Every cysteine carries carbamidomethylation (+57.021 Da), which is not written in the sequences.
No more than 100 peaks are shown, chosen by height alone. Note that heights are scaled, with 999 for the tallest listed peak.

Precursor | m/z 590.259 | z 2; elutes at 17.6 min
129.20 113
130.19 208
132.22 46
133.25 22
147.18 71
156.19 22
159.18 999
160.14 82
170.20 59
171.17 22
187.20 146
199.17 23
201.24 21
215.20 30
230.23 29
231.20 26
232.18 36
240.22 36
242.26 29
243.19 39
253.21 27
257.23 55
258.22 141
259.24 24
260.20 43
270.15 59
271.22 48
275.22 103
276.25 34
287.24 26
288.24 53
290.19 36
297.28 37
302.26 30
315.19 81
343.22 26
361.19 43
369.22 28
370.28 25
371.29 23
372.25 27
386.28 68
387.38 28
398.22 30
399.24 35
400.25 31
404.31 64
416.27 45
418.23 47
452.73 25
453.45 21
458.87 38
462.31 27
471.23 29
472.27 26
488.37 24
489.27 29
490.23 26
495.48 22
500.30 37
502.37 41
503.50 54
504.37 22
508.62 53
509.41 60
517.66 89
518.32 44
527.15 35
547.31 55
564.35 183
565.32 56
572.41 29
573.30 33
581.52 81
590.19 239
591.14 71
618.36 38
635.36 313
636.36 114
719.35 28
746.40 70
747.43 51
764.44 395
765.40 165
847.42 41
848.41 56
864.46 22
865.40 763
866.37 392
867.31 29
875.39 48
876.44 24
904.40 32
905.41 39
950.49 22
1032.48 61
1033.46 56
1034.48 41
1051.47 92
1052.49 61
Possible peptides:
1) GAWTEACEQK (confidence 99%)
Mods: only the fixed ones; Elemental formula: C49H74N14O18S; Monoisotopic mass: 1178.5026 Da; Explained intensity: 64%; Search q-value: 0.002; Organism: Homo sapiens; Observed mass: 1178.503 Da; Cleavage: one end was not made by the enzyme
Fragment ions: 129.20 b2 or y1-18, 130.19 y1-17, 147.18 y1, 159.18 immonium W, 257.23 y2-18, 258.22 y2-17, 275.22 y2, 287.24 a3, 297.28 b3-18, 315.19 b3, 386.28 y3-18, 398.22 b4-18, 404.31 y3, 416.27 b4, 547.31 y4-17, 564.35 y4, 565.32 y4 iso1, 581.52 precursor-18(2+), 618.36 y5-17, 635.36 y5, 636.36 y5 iso1, 746.40 y6-18, 764.44 y6, 765.40 y6 iso1, 847.42 y7-18, 848.41 y7-17, 865.40 y7, 866.37 y7 iso1, 905.41 b8, 1051.47 y8, 1052.49 y8 iso1

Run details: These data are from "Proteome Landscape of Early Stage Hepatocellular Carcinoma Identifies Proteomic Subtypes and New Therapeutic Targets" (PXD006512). Organism of origin: Homo sapiens. Digestion protease: trypsin. Fragmentation: HCD; instrument: Orbitrap Fusion. Fragment tolerance: 0.5 m/z.